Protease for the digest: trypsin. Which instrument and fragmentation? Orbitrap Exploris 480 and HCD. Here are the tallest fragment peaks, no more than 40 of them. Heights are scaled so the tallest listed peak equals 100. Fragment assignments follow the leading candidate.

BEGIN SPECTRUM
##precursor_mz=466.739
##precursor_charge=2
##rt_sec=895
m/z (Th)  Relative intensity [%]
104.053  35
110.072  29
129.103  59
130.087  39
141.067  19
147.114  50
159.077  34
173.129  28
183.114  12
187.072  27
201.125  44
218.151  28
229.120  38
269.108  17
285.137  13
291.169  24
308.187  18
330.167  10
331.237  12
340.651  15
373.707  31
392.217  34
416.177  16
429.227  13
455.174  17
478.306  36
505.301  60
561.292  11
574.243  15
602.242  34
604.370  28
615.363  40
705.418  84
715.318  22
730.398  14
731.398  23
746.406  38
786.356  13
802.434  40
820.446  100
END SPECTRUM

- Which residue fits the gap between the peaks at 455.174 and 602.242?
  The step is 147.068; phenylalanine (F) has residue mass 147.068 and matches it.

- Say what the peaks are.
  147.114 y1 +K | 218.151 y2 +A | 331.237 y3 +L | 478.306 y4 +F | 615.363 y5 +H | 308.187 y5 2+ | 746.406 y6 +M | 373.707 y6 2+ | 187.072 b2 +GE | 455.174 b4 +MH | 602.242 b5 +F | 129.103 y1-H2O | 130.087 y1-NH3 | 201.125 y2-NH3 | 429.227 y7-H2O 2+ | 159.077 a2 | 574.243 a5 | 269.108 int MH | 285.137 int HF | 416.177 int MHF | 104.053 imm. M | 110.072 imm. H

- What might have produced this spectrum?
  GEMHFLAK
Certainty: confident, 99%
Further peaks fit a co-eluting peptide: IDTVLTSGK, 2+, precursor 467.27. Ions: 229.120 b2 | 291.169 y3 | 330.167 b3 | 392.217 y4 | 505.301 y5 | 604.370 y6 | 705.418 y7 | 730.398 b7 | 820.446 y8